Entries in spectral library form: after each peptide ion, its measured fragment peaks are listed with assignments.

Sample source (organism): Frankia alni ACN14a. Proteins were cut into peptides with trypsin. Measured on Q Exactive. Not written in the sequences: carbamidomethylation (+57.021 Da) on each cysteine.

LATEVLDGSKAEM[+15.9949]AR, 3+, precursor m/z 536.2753
1093.533, 0.073 "y10"; 1029.536, 0.070 "y10-CH4SO";
980.445, 0.112 "y9"; 942.546, 0.029;
917.458, 0.040; 916.443, 0.092 "y9-CH4SO";
898.512, 0.099; 896.521, 0.042;
883.502, 0.058; 865.419, 0.097 "y8";
829.467, 0.050; 827.472, 0.089;
801.426, 0.090 "y8-CH4SO"; 792.447, 0.038;
784.432, 0.064; 770.449, 0.032;
747.368, 0.094 "y14^2"; 738.363, 0.040 "y14-H2O^2";
729.462, 0.030; 721.370, 0.025 "y6";
717.339, 0.026; 715.369, 0.045 "y14-CH4SO^2";
711.848, 0.151 "y13^2"; 706.371, 0.027;
679.849, 0.086 "y13-CH4SO^2"; 673.365, 0.043;
672.357, 0.038; 671.345, 0.065;
661.328, 0.060 "y12^2"; 657.369, 0.181 "y6-CH4SO";
652.318, 0.028 "y12-H2O^2"; 631.856, 0.027;
629.324, 0.039 "y12-CH4SO^2"; 596.804, 0.193 "y11^2";
593.271, 0.102 "y5"; 564.804, 0.073 "y11-CH4SO^2";
558.300, 0.493; 547.771, 0.087;
547.262, 0.141; 529.271, 0.063 "y5-CH4SO";
527.314, 0.024; 522.232, 0.035 "y4";
515.268, 0.068; 503.107, 0.062;
495.290, 0.025; 492.577, 0.050;
490.727, 0.102 "y9^2"; 460.261, 0.082;
458.727, 0.039 "y9-CH4SO^2"; 458.236, 0.022 "y4-CH4SO";
450.766, 0.048; 433.212, 0.107 "y8^2";
415.036, 0.313; 414.234, 0.051;
413.641, 0.027; 401.213, 0.058 "y8-CH4SO^2";
396.226, 0.065; 386.239, 0.030;
383.266, 0.029; 361.189, 0.024 "y6^2";
359.028, 0.142; 355.069, 0.025;
344.977, 0.067; 332.107, 0.026;
330.166, 0.095 "int. TEV"; 329.191, 0.026 "y3-CH4SO";
302.135, 0.032 "int. ATE"; 301.151, 0.055;
299.061, 1.000; 284.124, 0.063 "int. ATE-H2O";
283.139, 0.031; 281.051, 0.091;
270.181, 0.083; 244.129, 0.035;
242.150, 0.058; 239.096, 0.077;
231.098, 0.238; 230.635, 0.112;
229.119, 0.028; 223.064, 0.059;
215.320, 0.031; 213.160, 0.037;
213.086, 0.041; 203.102, 0.087;
201.123, 0.038; 185.165, 0.063;
185.129, 0.173 "b2"; 185.092, 0.025;
175.119, 0.182 "y1"; 173.092, 0.139;
171.113, 0.140; 167.055, 0.181;
157.133, 0.312 "a2"; 155.081, 0.034;
149.045, 0.110; 147.113, 0.028;
145.097, 0.119; 143.118, 0.128;
130.066, 0.025; 129.102, 0.182
Confidence: 99%